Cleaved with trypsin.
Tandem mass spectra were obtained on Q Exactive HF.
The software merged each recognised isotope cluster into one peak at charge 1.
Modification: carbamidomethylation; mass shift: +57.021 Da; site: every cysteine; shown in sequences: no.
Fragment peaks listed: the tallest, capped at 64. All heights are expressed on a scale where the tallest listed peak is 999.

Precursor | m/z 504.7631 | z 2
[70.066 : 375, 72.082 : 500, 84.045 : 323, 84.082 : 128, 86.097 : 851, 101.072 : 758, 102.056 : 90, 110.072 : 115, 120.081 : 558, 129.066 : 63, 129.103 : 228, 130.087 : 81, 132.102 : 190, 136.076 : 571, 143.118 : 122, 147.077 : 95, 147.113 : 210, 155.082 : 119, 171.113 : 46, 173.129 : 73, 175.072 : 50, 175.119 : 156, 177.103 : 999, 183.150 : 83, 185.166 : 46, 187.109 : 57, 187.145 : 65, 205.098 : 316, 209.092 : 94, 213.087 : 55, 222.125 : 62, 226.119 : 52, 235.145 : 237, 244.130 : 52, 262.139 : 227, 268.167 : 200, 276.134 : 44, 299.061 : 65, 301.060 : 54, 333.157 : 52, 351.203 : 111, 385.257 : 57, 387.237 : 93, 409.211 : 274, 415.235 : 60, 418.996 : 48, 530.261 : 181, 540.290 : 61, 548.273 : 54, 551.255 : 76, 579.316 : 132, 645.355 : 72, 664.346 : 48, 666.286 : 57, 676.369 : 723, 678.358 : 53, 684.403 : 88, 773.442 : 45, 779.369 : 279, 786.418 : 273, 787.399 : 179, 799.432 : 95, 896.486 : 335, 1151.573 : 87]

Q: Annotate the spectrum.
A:
| m/z | ion |
|---|---|
| 147.113 | y1 |
| 262.139 | y2 |
| 409.211 | y3 |
| 579.316 | y5 |
| 676.369 | y6 |
| 205.098 | b2 |
| 333.157 | b3 |
| 129.103 | y1-H2O |
| 130.087 | y1-NH3 |
| 244.130 | y2-H2O |
| 786.418 | y7-H2O |
| 787.399 | y7-NH3 |
| 177.103 | a2 |
| 143.118 | GL-CO internal |
| 155.082 | PG internal |
| 171.113 | GL internal |
| 226.119 | QP internal |
| 268.167 | PGL internal |
| 276.134 | FQ internal |
| 415.235 | PGLF internal |
| 530.261 | PGLFD internal |
| 70.066 | P immonium |
| 84.045 | Q-NH3 immonium |
| 84.082 | K-NH3 immonium |
| 86.097 | L/I immonium |
| 101.072 | Q immonium |
| 120.081 | F immonium |

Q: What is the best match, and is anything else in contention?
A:
- GFQPGLFDK [99%]